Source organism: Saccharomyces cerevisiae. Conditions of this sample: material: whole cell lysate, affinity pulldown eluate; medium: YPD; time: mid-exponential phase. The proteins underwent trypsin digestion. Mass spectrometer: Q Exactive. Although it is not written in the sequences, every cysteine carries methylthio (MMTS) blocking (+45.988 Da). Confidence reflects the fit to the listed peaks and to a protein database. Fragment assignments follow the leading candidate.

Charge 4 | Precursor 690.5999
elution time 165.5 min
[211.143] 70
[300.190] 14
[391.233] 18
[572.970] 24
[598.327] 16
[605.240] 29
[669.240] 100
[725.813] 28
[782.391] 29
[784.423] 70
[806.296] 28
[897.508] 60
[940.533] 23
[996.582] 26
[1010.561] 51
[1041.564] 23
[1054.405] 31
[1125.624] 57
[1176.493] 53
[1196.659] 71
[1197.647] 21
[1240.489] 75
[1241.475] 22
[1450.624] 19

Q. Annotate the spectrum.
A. y5 (669.240); y6 +H (806.296); y8 +TF (1054.405); y9 +W (1240.489); y11 +PI (1450.624); y11 2+ (725.813); b3 +SVL (300.190); b7 (784.423); b8 +L (897.508); b9 +V (996.582); b10 +E (1125.624); b11 +A (1196.659); y5-CH4SO (605.240); y9-CH4SO (1176.493); int IP (211.143); int PIWTFH (782.391)

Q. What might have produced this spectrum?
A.
1. SVLLSHFLVEAIPIWTFHPM[Oxidation]CEK, 99%

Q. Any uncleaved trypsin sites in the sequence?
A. Missed cleavages: none.

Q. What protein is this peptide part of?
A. C-4 methylsterol oxidase ERG25 (ERG25, P53045), residues 104 to 126.

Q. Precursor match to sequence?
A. Theoretical m/z 690.5994; mass error +0.7 ppm.

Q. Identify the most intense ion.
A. m/z 669.240 is identified as y5, representing the last 5 residues (PMCEK), charge 1+.